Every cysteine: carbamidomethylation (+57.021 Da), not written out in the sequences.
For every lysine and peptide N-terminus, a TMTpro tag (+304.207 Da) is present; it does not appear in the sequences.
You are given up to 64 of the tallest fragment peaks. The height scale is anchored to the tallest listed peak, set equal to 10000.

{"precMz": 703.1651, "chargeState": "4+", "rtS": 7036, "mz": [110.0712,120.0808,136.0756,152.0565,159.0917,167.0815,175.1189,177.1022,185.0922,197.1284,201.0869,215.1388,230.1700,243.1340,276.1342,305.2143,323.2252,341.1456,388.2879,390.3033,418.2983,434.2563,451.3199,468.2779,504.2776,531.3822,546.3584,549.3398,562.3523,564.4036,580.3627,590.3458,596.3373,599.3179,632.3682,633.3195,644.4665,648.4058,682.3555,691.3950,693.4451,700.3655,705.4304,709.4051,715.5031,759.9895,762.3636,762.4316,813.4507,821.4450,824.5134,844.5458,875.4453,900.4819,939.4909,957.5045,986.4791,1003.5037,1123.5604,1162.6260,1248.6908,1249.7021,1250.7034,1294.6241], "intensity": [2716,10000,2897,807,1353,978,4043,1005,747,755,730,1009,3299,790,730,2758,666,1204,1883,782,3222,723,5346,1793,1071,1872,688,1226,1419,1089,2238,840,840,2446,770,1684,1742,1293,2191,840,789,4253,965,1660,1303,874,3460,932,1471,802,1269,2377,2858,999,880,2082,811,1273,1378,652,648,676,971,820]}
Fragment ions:
451.3199: y1
418.2983: b1
305.2143: tag ion
844.5458: b5
580.3627: y2
531.3822: b2
644.4665: b3
709.4051: y3
562.3523: y2-H2O
715.5031: b4
824.5134: b9^2+
341.1456: int(EPGG)
759.9895: b8^2+
691.3950: y3-H2O
390.3033: a1
1162.6260: y8
ID: LLLAELEKEPGGEIEEK, probability 0.99
Mods: only the fixed ones
Chemical formula: C108[13C]21H216N22[15N]6O39
Intensity explained: 28%
Bond coverage: 10 of 16
Neutral mass: 2808.631 Da
Order taken from the database: L6-K8, P10-I14
Likely co-fragmented peptide: YMTISGFQIEETIDR/3 at m/z 703.03, with y1 175.1189, y4 504.2776, b2 599.3179, y5 633.3195, b3 700.3655, y6 762.3636, b4 813.4507, y7 875.4453, b5 900.4819, b6 957.5045, y8 1003.5037, y11 1294.6241

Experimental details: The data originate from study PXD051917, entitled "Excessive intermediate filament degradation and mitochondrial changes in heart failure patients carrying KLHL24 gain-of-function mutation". The sample comes from Homo sapiens. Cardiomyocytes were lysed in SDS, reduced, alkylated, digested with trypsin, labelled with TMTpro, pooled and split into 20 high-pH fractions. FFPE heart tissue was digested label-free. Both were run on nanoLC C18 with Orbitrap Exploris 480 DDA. The proteins underwent trypsin digestion. Peptides were fragmented with HCD and the spectra were recorded on Orbitrap Exploris 480.